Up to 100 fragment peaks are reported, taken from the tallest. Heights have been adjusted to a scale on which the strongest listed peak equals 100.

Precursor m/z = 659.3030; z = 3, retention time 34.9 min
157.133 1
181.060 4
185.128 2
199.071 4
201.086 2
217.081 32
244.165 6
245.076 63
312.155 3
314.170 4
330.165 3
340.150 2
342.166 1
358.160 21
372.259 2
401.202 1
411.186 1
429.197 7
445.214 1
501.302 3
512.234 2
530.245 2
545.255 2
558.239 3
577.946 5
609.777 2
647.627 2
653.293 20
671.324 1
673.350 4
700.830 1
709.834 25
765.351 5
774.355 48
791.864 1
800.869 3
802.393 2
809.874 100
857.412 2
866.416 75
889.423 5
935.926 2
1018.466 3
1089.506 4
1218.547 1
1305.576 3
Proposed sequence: DELAELSEAESEGDEKPK [99%]
Modifications: none; Explained intensity: 96%; Bond coverage: 14 of 17
Ions assigned: int(LA-CO) 157.133, int(LA) 185.128, int(AE) 201.086, a(2) 217.081, y(2) 244.165, b(2) 245.076, int(ELA) 314.170, a(3) 330.165, b(3)-H2O 340.150, b(3) 358.160, y(3) 372.259, a(4) 401.202, b(4)-H2O 411.186, b(4) 429.197, y(8)++ 445.214, y(4) 501.302, a(5) 530.245, y(10)++ 545.255, b(5) 558.239, y(16)+++ 577.946, y(11)++ 609.777, y(12)++ 653.293, b(6) 671.324, y(6) 673.350, y(13)-H2O++ 700.830, y(13)++ 709.834, y(14)-H2O++ 765.351, y(14)++ 774.355, y(15)-H2O++ 800.869, y(7) 802.393, y(15)++ 809.874, y(16)-H2O++ 857.412, y(16)++ 866.416, y(8) 889.423, y(9) 1018.466, y(10) 1089.506, y(11) 1218.547, y(12) 1305.576

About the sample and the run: Sample conditions: run type: standard. The peptide ions were fragmented by HCD. These are synthetic peptides, not a digest.